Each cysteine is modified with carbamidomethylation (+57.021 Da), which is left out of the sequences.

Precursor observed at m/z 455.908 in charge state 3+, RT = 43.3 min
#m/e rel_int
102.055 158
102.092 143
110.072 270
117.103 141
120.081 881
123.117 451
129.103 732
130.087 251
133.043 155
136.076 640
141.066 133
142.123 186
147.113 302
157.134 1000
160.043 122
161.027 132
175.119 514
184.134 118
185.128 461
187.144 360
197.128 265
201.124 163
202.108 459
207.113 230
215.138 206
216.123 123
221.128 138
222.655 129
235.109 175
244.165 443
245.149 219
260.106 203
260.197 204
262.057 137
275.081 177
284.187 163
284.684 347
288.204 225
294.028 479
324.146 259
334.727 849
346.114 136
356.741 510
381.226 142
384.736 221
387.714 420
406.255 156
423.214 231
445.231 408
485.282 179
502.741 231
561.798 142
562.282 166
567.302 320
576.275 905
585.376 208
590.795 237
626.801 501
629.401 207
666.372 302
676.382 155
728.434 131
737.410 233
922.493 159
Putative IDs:
- ALVCNAAVWHPK (confidence 0.99)
Modifications: only the fixed ones
Formula: C62H96N18O15S
Calculated monoisotopic mass: 1364.7023 Da
Protein: protochlorophyllide reductase (POR, D8LBZ8)
Measured neutral mass: 1364.702 Da
Specificity: one end was not made by the enzyme
Order not shown by the fragments: A1-L2, V3-C4, N5-A6
Ions assigned:
* 110.072 = immonium H
* 129.103 = y1-18
* 130.087 = y1-17
* 133.043 = immonium C(cam)
* 147.113 = y1
* 157.134 = a2
* 185.128 = b2
* 244.165 = y2
* 381.226 = y3
* 423.214 = internal-VWH
* 567.302 = y4
* 666.372 = y5
* 737.410 = y6
* 922.493 = y8

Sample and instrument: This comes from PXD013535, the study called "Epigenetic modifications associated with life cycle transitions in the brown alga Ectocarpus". The analysed material came from Ectocarpus siliculosus. The sample: strain: Ec32; material: histones from isolated nuclei; extract: acid-extracted histones, SDS-PAGE gel band, protease digest. Protease: trypsin. Instrument: Q Exactive HF-X; fragmentation: HCD.